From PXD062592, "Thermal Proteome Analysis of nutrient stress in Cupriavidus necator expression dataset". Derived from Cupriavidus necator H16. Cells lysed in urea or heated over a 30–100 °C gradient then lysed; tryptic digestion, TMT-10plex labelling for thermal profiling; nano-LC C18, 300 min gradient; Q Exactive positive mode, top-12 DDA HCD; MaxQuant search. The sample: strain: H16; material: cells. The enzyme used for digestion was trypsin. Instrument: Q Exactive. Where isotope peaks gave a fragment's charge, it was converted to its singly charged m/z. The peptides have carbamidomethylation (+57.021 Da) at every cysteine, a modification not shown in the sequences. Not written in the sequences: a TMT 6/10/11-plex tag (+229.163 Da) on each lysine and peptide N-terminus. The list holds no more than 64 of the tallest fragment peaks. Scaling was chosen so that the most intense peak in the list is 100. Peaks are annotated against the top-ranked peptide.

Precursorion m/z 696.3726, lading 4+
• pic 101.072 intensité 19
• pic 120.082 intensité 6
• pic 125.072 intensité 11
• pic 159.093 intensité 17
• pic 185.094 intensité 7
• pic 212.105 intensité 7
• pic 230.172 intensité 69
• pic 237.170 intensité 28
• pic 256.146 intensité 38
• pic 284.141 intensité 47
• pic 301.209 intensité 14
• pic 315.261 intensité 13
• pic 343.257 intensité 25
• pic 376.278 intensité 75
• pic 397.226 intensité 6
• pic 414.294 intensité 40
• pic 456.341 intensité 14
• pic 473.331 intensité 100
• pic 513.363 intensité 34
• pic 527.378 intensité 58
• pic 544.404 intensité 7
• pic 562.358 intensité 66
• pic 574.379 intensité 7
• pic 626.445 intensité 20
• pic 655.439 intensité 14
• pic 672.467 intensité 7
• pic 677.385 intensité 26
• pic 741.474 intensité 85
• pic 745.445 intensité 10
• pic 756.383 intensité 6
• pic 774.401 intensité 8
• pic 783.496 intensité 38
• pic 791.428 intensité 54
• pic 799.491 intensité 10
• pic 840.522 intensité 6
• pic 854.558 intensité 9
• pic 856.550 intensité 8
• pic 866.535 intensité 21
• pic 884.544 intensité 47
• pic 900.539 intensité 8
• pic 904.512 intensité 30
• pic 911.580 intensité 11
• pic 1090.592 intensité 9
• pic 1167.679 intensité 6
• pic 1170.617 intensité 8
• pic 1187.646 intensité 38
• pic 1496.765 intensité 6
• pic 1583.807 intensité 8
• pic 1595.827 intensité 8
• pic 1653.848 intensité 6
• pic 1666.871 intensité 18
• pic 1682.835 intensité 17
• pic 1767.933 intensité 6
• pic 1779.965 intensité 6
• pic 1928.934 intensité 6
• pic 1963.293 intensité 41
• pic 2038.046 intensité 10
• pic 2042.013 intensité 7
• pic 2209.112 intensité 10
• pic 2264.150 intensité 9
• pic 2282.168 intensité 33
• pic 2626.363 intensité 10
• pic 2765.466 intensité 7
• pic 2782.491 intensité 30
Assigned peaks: [(376.278, "y1 +K"), (473.331, "y2 +P"), (237.170, "y2++"), (574.379, "y3 +T"), (745.445, "y5 +GN"), (1928.934, "y16"), (2042.013, "y17 +L"), (343.257, "b1 +I"), (456.341, "b2 +I"), (513.363, "b3 +G"), (626.445, "b4 +I"), (741.474, "b5 +D"), (854.558, "b6 +L"), (911.580, "b7 +G"), (2038.046, "b17"), (2209.112, "b19 +GN"), (315.261, "a1"), (2782.491, "prec"), (230.172, "tag ion")]
Possible sequences:
- IIGIDLGTTNSCVAILEGNTPK, carrying a calcium ion in place of two protons (+37.947 Da) at an undetermined site (0.90)
Neutral mass: 2781.461 Da